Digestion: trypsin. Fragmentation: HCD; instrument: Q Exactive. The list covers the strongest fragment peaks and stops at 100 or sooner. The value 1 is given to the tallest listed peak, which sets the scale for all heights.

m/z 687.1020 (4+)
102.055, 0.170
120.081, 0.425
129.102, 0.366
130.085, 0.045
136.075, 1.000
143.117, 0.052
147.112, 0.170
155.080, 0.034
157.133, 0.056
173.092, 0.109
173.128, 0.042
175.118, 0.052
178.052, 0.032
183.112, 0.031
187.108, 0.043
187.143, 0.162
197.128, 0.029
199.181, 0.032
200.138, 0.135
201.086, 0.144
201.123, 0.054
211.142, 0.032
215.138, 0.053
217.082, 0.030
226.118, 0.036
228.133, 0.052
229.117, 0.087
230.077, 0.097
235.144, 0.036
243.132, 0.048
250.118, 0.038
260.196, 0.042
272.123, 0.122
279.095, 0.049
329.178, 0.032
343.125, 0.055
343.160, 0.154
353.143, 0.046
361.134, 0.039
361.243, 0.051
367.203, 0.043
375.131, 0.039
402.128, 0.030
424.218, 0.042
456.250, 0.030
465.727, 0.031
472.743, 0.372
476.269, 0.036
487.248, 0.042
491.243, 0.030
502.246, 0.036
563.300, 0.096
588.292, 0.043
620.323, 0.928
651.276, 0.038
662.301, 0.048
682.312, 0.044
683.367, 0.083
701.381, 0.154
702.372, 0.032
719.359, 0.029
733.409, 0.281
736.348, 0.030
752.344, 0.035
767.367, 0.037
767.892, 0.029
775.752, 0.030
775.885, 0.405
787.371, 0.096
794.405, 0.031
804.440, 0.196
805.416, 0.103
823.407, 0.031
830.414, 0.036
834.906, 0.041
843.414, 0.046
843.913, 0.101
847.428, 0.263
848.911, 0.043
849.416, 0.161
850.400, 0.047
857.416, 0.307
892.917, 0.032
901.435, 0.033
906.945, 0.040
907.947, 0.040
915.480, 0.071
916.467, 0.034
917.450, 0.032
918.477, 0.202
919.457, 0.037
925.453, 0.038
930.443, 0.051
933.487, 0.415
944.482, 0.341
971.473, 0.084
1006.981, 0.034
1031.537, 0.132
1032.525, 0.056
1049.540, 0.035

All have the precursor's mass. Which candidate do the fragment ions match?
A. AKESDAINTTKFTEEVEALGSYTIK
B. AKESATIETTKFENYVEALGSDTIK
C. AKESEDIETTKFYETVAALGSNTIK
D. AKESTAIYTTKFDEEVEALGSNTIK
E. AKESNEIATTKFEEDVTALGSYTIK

Answer: B

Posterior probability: 0.99
Fragment annotation: 136.075 imm Y | 620.323 y6 | 120.081 imm F | 933.487 y9 | 775.885 b14++ | 129.102 y1-H2O | 857.416 b15++ | 733.409 y7 | 804.440 y8 | 102.055 imm E | 147.112 y1 | 187.143 int TI-CO | 849.416 y23+++ | 701.381 b7 | 201.086 int EA | 200.138 b2 | 173.092 int AT | 563.300 y5 | 229.117 int VE | 971.473 b17++ | 683.367 b7-H2O | 915.480 y9-H2O | 1032.525 b10 | 201.123 int VE-CO | 215.138 int TI | 361.243 y3 | 243.132 int IE | 130.085 y1-NH3 | 588.292 b6 | 367.203 y7++ | 848.911 b15-NH3++ | 260.196 y2 | 487.248 b5 | 907.947 y16++ | 906.945 b16++ | 361.134 int GSDT | 767.367 b14-NH3++ | 476.269 y4 | 830.414 b8 | 916.467 y9-NH3 | 1006.981 b18++ | 155.080 int AT-H2O | 329.178 b3 | 183.112 b2-NH3 | 217.082 int ES | 197.128 int TI-H2O